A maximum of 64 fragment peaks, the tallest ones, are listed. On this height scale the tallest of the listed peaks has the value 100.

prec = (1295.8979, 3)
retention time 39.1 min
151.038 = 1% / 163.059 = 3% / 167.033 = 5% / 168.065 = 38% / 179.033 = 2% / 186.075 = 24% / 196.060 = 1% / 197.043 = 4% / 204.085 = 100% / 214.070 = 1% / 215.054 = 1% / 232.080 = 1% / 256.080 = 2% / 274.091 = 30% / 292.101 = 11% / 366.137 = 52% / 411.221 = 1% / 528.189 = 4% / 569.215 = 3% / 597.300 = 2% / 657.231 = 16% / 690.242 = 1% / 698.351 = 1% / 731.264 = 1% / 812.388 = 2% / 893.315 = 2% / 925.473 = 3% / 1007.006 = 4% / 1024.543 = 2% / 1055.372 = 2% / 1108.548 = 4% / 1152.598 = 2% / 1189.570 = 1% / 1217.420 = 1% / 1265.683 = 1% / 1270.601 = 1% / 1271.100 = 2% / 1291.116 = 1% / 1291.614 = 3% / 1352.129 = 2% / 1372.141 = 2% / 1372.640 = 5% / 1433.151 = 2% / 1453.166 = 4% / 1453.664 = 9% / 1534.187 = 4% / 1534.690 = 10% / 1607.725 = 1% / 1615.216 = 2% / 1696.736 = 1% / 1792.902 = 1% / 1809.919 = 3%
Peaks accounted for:
411.221  y3
597.300  y4
698.351  y5
812.388  y6
925.473  y7
1024.543  y8
1152.598  y9
1265.683  y10
168.065  HexNAc-2H2O oxonium
186.075  HexNAc-H2O oxonium
204.085  HexNAc oxonium
274.091  NeuAc-H2O oxonium
292.101  NeuAc oxonium
366.137  HexHexNAc oxonium
528.189  Hex2HexNAc oxonium
657.231  HexHexNAcNeuAc oxonium
1007.006  Y1++
1108.548  Y2++
1189.570  Y3++
1270.601  Y4++
1809.919  Y0
1271.100  Y4++ iso1
Peptide call: LN[Glycan:HexNAc4Hex6NeuAc1]DTTLQVLNTWYTK
Confidence in the match: probable
Mods: an N-glycan of composition HexNAc4Hex6NeuAc1 on N2 | Calculated monoisotopic mass: 3884.6607 Da | Precursor mass error: +2.9 ppm | Intensity explained: 79% | Backbone bonds with an ion: 8 of 14 | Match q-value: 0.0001 | Stretches of unproven order: L1-T5, Y13-K15

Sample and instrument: The peptides come from proteins digested with trypsin. Acquired with HCD fragmentation.